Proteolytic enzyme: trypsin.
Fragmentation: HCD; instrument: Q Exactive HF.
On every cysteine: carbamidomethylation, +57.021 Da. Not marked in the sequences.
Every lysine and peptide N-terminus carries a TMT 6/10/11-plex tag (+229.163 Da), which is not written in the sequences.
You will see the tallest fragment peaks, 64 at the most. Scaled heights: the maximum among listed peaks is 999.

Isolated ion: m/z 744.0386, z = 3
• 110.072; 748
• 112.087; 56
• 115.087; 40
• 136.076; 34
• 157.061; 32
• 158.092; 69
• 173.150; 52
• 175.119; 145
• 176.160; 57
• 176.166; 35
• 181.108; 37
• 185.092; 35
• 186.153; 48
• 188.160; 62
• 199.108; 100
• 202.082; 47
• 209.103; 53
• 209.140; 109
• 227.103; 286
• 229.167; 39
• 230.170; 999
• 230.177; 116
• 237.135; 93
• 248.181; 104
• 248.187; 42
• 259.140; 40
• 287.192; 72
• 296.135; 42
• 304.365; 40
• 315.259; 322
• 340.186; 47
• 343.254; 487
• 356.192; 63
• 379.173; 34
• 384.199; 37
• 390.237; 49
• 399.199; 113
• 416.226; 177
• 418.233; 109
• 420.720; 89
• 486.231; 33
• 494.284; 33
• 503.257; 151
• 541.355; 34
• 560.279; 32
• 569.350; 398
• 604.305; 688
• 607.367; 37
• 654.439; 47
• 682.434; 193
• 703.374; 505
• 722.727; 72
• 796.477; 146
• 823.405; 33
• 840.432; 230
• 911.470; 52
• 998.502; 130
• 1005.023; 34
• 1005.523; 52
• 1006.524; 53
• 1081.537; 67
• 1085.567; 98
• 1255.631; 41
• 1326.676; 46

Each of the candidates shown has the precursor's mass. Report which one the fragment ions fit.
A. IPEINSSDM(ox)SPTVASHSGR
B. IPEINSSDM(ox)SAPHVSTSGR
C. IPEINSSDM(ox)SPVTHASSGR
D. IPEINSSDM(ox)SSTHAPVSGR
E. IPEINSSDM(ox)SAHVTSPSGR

E, sequence IPEINSSDM(ox)SAHVTSPSGR.

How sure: 99%
Fragment ions: {"110.072": "H immonium", "112.087": "R-17 immonium", "158.092": "y1-17", "175.119": "y1", "181.108": "int(AH-28)", "185.092": "int(SP)", "199.108": "int(PE-28)", "202.082": "int(NS)", "209.103": "int(AH)", "209.140": "int(HV-28)", "227.103": "int(PE)", "230.170": "intact tag", "237.135": "int(HV)", "296.135": "int(SAH)", "315.259": "a1", "340.186": "int(PEI)", "343.254": "b1", "399.199": "y4-17", "416.226": "y4", "420.720": "y8^2+", "486.231": "y5-17", "503.257": "y5", "541.355": "a3", "569.350": "b3", "604.305": "y6", "654.439": "a4", "682.434": "b4", "703.374": "y7", "796.477": "b5", "823.405": "y8-17", "840.432": "y8", "911.470": "y9", "998.502": "y10", "1081.537": "y11-64", "1085.567": "b8", "1255.631": "b10-64", "1326.676": "b11-64"}